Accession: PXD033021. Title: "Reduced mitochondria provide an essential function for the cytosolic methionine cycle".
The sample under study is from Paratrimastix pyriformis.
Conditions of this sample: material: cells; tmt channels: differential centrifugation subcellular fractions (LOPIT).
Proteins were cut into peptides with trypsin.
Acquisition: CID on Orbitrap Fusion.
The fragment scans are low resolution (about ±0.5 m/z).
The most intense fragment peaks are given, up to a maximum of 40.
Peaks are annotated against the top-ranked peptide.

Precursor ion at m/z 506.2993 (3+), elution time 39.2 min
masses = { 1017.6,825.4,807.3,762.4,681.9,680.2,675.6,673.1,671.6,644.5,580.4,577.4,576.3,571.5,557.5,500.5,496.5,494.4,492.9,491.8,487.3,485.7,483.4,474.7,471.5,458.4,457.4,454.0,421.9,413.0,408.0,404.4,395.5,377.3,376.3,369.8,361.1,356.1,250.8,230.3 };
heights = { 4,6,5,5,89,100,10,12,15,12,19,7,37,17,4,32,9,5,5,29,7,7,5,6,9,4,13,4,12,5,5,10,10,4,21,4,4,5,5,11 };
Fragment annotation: 376.3 [y1] | 576.3 [y3] | 675.6 [y4] | 762.4 [y5] | 1017.6 [y8] | 250.8 [b2++] | 421.9 [b6++] | 471.5 [b7++] | 571.5 [b9++] | 483.4 [b2-NH3] | 580.4 [b3-NH3] | 377.3 [y1 isotope] | 577.4 [y3 isotope]
Peptide call: (+229.16)-NRPGTSVAEK(+229.16)
Confidence: 99%
Formula: C59[13C]8H115N17[15N]2O20
Calculated monoisotopic mass: 1515.8775 Da
Matched intensity: 27%
Backbone bonds with an ion: 5 of 9
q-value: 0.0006
Source protein: Etoposide-induced protein 2.4-domain-containing protein (PAPYR_3829, A0ABQ8UPA2)
Position in protein: 196-205
Measured neutral mass: 1515.876 Da
Residues the ladder does not order: N1-R2, P3-T5, A8-E9